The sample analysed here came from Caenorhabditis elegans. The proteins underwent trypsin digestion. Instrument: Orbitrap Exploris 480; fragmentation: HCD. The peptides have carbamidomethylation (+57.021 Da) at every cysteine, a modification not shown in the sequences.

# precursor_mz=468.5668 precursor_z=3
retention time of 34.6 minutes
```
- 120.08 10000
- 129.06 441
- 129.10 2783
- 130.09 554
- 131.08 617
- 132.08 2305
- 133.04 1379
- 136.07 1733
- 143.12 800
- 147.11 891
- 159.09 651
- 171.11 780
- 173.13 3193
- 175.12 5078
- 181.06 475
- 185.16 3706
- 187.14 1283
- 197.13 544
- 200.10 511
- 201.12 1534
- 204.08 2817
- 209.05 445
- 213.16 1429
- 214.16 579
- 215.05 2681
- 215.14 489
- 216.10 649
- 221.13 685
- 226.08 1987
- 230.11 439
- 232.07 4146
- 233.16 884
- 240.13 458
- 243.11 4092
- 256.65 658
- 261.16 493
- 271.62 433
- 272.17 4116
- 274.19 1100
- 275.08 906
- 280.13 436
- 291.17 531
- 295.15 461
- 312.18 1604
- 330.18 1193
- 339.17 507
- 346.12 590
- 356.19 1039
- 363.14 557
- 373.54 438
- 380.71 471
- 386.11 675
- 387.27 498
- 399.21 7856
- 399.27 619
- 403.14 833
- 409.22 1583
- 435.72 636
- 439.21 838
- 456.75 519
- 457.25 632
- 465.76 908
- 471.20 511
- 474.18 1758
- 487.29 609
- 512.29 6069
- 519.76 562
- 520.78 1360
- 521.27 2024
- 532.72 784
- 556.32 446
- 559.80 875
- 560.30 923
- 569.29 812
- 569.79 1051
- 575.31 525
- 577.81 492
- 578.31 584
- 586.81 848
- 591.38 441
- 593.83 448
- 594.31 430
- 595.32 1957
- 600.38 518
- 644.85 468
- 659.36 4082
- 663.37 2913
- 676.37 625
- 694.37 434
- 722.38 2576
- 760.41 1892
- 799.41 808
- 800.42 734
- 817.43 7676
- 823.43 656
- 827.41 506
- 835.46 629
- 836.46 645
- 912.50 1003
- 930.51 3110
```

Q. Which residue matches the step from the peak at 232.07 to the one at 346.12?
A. Observed difference: 114.05. Matching residue: asparagine (N). Residue mass: 114.04.

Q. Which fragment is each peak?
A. 175.12: y1 +R | 312.18: y2 +H | 399.21: y3 +S | 512.29: y4 +L | 256.65: y4^2+ | 659.36: y5 +F | 330.18: y5^2+ | 760.41: y6 +T | 380.71: y6^2+ | 817.43: y7 +G | 409.22: y7^2+ | 930.51: y8 +L | 465.76: y8^2+ | 586.81: y10^2+ +NQ | 232.07: b2 +AC | 346.12: b3 +N | 474.18: b4 +Q | 295.15: y2-17 | 799.41: y7-18 | 912.50: y8-18 | 456.75: y8-18^2+ | 520.78: y9-18^2+ | 521.27: y9-17^2+ | 577.81: y10-18^2+ | 204.08: a2 | 143.12: LG-28 internal | 171.11: LG internal | 173.13: LS-28 internal | 201.12: LS internal | 233.16: FL-28 internal | 243.11: NQ internal | 261.16: FL internal | 275.08: CN internal | 356.19: NQL internal | 403.14: CNQ internal | 120.08: F immonium | 133.04: C(cam) immonium | 578.31: y10-18^2+ 13C

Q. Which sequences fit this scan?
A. ACNQLGTFLSHR
Assignment confidence: 99%
Other possibilities: none

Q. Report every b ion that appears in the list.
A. b2, b3 and b4.

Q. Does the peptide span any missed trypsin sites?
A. It has none.

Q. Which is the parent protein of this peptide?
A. AP-2 complex subunit alpha (apa-2, Q22601), residues 329 to 340.